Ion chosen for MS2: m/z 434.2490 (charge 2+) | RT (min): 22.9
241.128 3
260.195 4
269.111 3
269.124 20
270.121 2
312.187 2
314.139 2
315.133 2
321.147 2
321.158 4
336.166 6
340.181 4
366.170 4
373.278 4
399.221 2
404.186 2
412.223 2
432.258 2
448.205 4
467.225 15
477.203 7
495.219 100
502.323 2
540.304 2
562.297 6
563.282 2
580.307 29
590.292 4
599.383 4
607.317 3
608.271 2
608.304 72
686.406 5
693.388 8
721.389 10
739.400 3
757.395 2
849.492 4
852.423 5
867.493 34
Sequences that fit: unassigned

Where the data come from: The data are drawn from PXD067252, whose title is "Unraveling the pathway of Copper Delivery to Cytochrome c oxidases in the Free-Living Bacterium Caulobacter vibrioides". This one is from Caulobacter vibrioides NA1000. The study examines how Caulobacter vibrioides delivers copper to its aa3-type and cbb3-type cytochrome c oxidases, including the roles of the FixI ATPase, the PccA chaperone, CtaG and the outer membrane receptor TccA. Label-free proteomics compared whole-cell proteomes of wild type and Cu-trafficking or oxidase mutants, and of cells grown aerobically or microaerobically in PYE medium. Sample details: strain: NA1000; material: whole cells. Digest: trypsin. Data were collected on timsTOF Pro.